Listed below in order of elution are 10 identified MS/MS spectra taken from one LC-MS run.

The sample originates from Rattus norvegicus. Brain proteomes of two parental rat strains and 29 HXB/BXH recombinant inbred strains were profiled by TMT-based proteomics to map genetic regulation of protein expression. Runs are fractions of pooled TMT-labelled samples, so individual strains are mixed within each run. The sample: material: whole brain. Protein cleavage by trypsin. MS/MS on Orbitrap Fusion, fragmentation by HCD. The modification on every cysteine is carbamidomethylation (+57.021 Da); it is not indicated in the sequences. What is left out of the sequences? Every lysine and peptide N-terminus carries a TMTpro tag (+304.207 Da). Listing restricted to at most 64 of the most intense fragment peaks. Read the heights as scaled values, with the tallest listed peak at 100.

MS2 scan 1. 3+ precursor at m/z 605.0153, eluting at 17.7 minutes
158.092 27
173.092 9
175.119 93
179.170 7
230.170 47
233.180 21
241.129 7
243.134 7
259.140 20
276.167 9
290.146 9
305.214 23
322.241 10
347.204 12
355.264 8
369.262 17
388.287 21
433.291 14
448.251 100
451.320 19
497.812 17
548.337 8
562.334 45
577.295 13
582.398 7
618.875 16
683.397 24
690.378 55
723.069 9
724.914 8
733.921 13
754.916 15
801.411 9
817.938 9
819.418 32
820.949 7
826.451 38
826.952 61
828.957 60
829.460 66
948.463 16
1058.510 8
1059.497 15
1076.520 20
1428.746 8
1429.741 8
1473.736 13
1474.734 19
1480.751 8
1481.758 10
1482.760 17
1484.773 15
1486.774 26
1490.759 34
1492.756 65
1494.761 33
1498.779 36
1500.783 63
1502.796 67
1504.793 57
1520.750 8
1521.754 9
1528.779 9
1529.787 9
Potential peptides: {"KQEELETATR": "near certain"}
PTMs: only the fixed ones
Elemental formula: C65[13C]14H135N17[15N]4O26
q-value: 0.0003
Precursor neutral mass: 1812.024 Da
Stretches of unproven order: none
Peaks accounted for: y1-NH3 158.092, y1 175.119, y2-NH3 259.140, y2 276.167, cleaved tag 305.214, y3 347.204, b1 2+ 369.262, b2 2+ 433.291, y4 448.251, b3 2+ 497.812, b4 2+ 562.334, y5 577.295, b5 2+ 618.875, b6 2+ 683.397, y6 690.378, b7-H2O 2+ 724.914, b7 2+ 733.921, y7-H2O 801.411, y7 819.418, y8 948.463, y9-H2O 1058.510, y9-NH3 1059.497, y9 1076.520

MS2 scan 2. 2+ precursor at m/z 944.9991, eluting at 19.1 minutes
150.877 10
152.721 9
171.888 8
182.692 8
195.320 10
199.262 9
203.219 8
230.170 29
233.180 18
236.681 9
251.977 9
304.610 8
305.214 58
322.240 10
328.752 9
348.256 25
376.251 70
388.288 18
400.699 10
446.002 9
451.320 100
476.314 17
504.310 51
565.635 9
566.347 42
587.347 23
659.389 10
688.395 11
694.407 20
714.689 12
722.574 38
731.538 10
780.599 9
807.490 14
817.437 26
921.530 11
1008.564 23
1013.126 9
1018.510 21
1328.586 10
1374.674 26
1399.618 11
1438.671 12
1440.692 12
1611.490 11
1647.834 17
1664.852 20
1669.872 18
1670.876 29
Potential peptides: {"AQM[Oxidation]TESNLQDK": "near certain"}
PTMs: oxidation on M3
Elemental formula: C66[13C]14H135N17[15N]4O28S
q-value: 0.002
Precursor neutral mass: 1887.984 Da
Stretches of unproven order: M3-E5
Peaks accounted for: cleaved tag 305.214, a1 348.256, b1 376.251, y1 451.320, a2 476.314, b2 504.310, y2 566.347, b3-CH4SO 587.347, b4-CH4SO 688.395, y3 694.407, y4 807.490, b5-CH4SO 817.437, y5 921.530, y6 1008.564, b7-CH4SO 1018.510, b10-CH4SO 1374.674, b10 1438.671

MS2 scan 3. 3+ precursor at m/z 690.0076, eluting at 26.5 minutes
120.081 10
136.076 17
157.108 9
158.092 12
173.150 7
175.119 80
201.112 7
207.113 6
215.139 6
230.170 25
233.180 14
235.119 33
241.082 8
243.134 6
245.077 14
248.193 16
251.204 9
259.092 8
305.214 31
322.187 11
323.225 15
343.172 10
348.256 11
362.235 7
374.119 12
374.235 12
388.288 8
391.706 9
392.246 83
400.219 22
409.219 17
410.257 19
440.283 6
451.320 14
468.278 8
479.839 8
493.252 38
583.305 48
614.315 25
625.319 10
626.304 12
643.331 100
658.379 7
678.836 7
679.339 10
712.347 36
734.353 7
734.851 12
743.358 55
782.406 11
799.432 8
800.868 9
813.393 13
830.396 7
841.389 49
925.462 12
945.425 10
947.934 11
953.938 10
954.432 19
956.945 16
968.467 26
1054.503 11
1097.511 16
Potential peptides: {"YDEELEGERPHSFR": "near certain"}
PTMs: only the fixed ones
Elemental formula: C84[13C]7H135N23[15N]2O30
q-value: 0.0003
Precursor neutral mass: 2067.001 Da
Stretches of unproven order: L5-E6, G7-E8, P10-H11
Peaks accounted for: Imm-F 120.081, Imm-Y 136.076, y1-H2O 157.108, y1-NH3 158.092, y1 175.119, internal-EL-CO 215.139, internal-PH 235.119, internal-EE-H2O 241.082, internal-EL 243.134, internal-DE 245.077, internal-EE 259.092, cleaved tag 305.214, y2 322.187, internal-GER 343.172, internal-DEE 374.119, y6-NH3 2+ 391.706, y6 2+ 400.219, y3 409.219, a1 440.283, b1 468.278, y8 2+ 493.252, b2 583.305, y10 2+ 614.315, y5-H2O 625.319, y5-NH3 626.304, y5 643.331, y11 2+ 678.836, y11 2+ 13C 679.339, b3 712.347, y12-H2O 2+ 734.353, y12-NH3 2+ 734.851, y12 2+ 743.358, y6-NH3 782.406, y6 799.432, y13 2+ 800.868, a4 813.393, b11 2+ 830.396, b4 841.389, y8-NH3 968.467, y9-NH3 1097.511

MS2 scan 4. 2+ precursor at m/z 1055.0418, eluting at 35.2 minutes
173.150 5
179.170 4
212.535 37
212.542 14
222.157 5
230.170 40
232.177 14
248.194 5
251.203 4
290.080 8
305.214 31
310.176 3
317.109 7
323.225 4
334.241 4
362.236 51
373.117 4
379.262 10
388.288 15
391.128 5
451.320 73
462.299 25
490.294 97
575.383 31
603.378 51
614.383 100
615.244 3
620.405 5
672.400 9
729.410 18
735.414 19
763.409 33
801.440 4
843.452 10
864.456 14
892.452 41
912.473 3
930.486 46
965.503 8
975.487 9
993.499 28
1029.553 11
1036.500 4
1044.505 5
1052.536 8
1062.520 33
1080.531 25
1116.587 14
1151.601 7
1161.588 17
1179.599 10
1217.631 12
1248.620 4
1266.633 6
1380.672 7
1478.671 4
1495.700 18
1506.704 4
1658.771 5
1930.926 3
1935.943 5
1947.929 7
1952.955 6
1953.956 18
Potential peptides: {"GQLCETSVSNDYK": "near certain"}
PTMs: only the fixed ones
Elemental formula: C77[13C]14H147N19[15N]4O31S
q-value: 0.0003
Precursor neutral mass: 2108.069 Da
Stretches of unproven order: none
Peaks accounted for: internal-CE 290.080, cleaved tag 305.214, internal-SND 317.109, a1 334.241, b1 362.236, internal-CET-H2O 373.117, internal-CET 391.128, y1 451.320, a2 462.299, b2 490.294, a3 575.383, b3 603.378, y2 614.383, y3 729.410, a4 735.414, b4 763.409, y4 843.452, a5 864.456, b5 892.452, y5-H2O 912.473, y5 930.486, a6 965.503, b6-H2O 975.487, b6 993.499, y6 1029.553, a7 1052.536, b7-H2O 1062.520, b7 1080.531, y7 1116.587, a8 1151.601, b8-H2O 1161.588, b8 1179.599, y8 1217.631, b9-H2O 1248.620, b9 1266.633, b10 1380.672, b11-NH3 1478.671, b11 1495.700, y10 1506.704, b12 1658.771

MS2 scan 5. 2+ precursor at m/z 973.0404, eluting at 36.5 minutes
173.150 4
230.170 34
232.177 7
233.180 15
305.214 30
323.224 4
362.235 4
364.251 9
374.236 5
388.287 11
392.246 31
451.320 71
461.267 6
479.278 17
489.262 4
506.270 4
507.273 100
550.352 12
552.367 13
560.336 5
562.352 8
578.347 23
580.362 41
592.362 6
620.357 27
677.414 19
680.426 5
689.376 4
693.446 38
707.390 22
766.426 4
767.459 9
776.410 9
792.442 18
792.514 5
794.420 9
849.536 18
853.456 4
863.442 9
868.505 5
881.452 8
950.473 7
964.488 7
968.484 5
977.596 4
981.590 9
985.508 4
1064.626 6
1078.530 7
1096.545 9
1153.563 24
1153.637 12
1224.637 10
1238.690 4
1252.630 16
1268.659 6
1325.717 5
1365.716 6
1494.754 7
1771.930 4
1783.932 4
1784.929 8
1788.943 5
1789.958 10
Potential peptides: {"SDISSSSQGVIEK": "near certain"}
PTMs: only the fixed ones
Elemental formula: C70[13C]14H143N17[15N]4O30
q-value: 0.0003
Precursor neutral mass: 1944.066 Da
Stretches of unproven order: none
Peaks accounted for: cleaved tag 305.214, a1 364.251, b1 392.246, y1 451.320, a2 479.278, b2-H2O 489.262, b2 507.273, y2-H2O 562.352, y2 580.362, a3 592.362, b3 620.357, b4-H2O 689.376, y3 693.446, b4 707.390, a5 766.426, b5-H2O 776.410, y4 792.514, b5 794.420, y5 849.536, a6 853.456, b6-H2O 863.442, b6 881.452, b7-H2O 950.473, b7 968.484, y6 977.596, y7 1064.626, b8-H2O 1078.530, b8 1096.545, b9 1153.563, a10 1224.637, y9 1238.690, b10 1252.630, y10 1325.717, b11 1365.716, b12 1494.754

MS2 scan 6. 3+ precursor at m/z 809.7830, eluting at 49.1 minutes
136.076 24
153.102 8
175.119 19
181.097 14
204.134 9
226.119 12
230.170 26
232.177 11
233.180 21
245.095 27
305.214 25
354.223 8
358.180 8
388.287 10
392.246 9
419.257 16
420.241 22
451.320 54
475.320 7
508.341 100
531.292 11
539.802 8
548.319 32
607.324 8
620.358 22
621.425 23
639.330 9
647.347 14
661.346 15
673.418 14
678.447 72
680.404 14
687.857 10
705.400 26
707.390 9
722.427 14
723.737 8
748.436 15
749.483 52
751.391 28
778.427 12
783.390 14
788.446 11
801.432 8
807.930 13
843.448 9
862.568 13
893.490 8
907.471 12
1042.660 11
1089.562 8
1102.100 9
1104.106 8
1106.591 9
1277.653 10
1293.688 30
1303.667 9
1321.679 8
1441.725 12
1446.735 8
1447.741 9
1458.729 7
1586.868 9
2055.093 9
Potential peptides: {"NFRPGTENTPM[Oxidation]IAGLGK": "near certain"}
PTMs: oxidation on M11
Elemental formula: C94[13C]14H177N25[15N]4O31S
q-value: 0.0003
Precursor neutral mass: 2426.327 Da
Stretches of unproven order: F2-R3, P4-E7, N8-T9, P10-M11
Peaks accounted for: internal-PM[Oxidation] 245.095, cleaved tag 305.214, internal-PM[Oxidation]I 358.180, b1 419.257, y1 451.320, y2 508.341, b2-H2O 548.319, y3 621.425, b9 2+ 661.346, y4 678.447, b3-NH3 705.400, b3 722.427, y5 749.483, b11 2+ 783.390, p-CH4SO 3+ 788.446, y6 862.568, y8-CH4SO 1042.660, b7-NH3 1089.562, b7 1106.591, a9 1293.688, b9-H2O 1303.667, b9 1321.679

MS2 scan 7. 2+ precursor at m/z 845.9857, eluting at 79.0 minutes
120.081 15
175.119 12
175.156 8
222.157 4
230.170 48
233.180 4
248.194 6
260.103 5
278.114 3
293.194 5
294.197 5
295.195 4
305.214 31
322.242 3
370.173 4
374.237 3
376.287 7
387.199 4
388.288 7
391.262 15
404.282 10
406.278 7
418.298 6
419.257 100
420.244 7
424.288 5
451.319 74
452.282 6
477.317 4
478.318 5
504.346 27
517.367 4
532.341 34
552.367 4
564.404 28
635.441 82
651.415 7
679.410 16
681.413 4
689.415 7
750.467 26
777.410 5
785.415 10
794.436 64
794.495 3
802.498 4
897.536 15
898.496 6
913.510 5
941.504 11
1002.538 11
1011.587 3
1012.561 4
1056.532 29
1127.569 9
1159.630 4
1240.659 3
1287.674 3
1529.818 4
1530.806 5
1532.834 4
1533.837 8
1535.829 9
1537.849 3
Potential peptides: {"NIFVM[Oxidation]SDIK": "near certain"}
PTMs: oxidation on M5
Elemental formula: C64[13C]14H129N13[15N]4O21S
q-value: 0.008
Precursor neutral mass: 1689.957 Da
Stretches of unproven order: V4-D7
Peaks accounted for: Imm-F 120.081, cleaved tag 305.214, a1 391.262, b1 419.257, y1 451.319, a2 504.346, b2 532.341, y2 564.404, a3 651.415, b3 679.410, b7 1127.569, y7 1159.630, b8 1240.659
Likely interfering peptide: FGFEIIETK, 2+, precursor 846.50. Ions: y2 552.367, y3 681.413, b4 785.415, y4 794.495, b5 898.496, b6 1011.587

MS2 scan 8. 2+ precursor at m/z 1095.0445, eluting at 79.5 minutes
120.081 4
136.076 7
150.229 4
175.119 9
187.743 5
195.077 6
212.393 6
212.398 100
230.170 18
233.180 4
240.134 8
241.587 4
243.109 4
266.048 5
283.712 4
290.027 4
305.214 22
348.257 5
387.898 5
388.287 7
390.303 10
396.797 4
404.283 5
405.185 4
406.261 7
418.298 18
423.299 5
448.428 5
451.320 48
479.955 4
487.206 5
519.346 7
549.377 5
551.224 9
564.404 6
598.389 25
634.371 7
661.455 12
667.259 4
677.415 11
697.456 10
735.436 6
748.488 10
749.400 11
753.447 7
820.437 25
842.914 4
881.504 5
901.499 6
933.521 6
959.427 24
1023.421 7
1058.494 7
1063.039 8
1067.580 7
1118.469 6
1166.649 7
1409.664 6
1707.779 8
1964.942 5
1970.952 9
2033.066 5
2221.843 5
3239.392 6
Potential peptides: {"ITFSQWVPLM[Oxidation]DESCR": "very likely"}
PTMs: oxidation on M10
Elemental formula: C90[13C]7H150N22[15N]2O29S2
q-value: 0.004
Precursor neutral mass: 2188.074 Da
Stretches of unproven order: F3-S4, P8-D11, E12-C14
Peaks accounted for: Imm-F 120.081, y1 175.119, cleaved tag 305.214, a1 390.303, b1 418.298, b2 519.346, y4 551.224, b4-H2O 735.436, b4 753.447, b5 881.504, y8-CH4SO 959.427, y8 1023.421, y9-CH4SO 1058.494, p-CH4SO 2+ 1063.039, b6 1067.580, b7 1166.649, y14-CH4SO 1707.779

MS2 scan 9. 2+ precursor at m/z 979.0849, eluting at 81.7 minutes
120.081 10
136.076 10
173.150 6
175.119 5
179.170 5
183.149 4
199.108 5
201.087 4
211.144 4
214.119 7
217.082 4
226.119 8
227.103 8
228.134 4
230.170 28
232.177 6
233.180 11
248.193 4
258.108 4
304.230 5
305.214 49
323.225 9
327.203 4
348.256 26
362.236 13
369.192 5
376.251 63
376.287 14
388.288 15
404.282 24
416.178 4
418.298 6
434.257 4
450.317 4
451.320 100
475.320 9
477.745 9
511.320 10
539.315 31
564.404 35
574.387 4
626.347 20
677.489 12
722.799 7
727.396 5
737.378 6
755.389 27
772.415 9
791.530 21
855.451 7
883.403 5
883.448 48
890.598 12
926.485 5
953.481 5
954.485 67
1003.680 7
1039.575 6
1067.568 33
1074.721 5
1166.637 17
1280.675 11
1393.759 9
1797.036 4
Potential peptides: {"AYSEQAIVNLLK": "near certain"}
PTMs: only the fixed ones
Elemental formula: C77[13C]14H151N17[15N]4O25
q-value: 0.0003
Precursor neutral mass: 1956.155 Da
Stretches of unproven order: none
Peaks accounted for: Imm-Y 136.076, internal-VN 214.119, internal-SE 217.082, internal-NL 228.134, internal-EQ 258.108, cleaved tag 305.214, internal-IVN 327.203, a1 348.256, b1 376.251, internal-SEQA 416.178, y1 451.320, a2 511.320, b2 539.315, y2 564.404, b3 626.347, y3 677.489, a4 727.396, b4-H2O 737.378, b4 755.389, y4 791.530, a5 855.451, b5 883.448, y5 890.598, a6 926.485, b6 954.485, y6 1003.680, a7 1039.575, b7 1067.568, y7 1074.721, b8 1166.637, b9 1280.675, b10 1393.759

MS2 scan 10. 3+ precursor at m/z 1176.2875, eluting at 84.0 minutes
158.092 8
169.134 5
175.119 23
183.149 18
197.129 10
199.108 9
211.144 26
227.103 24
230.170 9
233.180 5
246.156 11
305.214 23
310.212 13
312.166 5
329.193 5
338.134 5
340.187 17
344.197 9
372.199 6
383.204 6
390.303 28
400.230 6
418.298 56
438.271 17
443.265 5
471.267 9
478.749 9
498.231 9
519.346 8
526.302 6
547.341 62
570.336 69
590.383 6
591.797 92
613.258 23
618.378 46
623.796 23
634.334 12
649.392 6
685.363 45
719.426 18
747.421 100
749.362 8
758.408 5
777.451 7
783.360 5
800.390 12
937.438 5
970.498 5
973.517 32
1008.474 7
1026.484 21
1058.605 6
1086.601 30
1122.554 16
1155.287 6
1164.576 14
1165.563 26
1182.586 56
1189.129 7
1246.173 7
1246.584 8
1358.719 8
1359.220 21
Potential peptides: {"LEAEPELPLVQPVFVTVDPERDDVAAM[Oxidation]AR": "very likely"}
PTMs: oxidation on M27
Elemental formula: C150[13C]7H253N37[15N]2O50S
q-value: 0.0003
Precursor neutral mass: 3525.841 Da
Stretches of unproven order: P5-E6, P8-D18, P19-D22, V24-M27
Peaks accounted for: y1-NH3 158.092, y1 175.119, y2 246.156, cleaved tag 305.214, internal-PLV 310.212, y3-CH4SO 329.193, internal-PEL 340.187, internal-PVF 344.197, internal-PER 383.204, a1 390.303, y4-CH4SO 400.230, b1 418.298, internal-PLVQ 438.271, internal-PVFV 443.265, y5-CH4SO 471.267, internal-DPER 498.231, a2 519.346, b2 547.341, y6-CH4SO 570.336, a3 590.383, y11-CH4SO 2+ 591.797, internal-PERDD 613.258, b3 618.378, y11 2+ 623.796, y6 634.334, internal-PELPLV 649.392, y7-CH4SO 685.363, a4 719.426, b4 747.421, y7 749.362, y8-CH4SO 800.390, y26 3+ 970.498, b6 973.517, a7 1058.605, b7 1086.601, y11-CH4SO 1182.586, y11 1246.584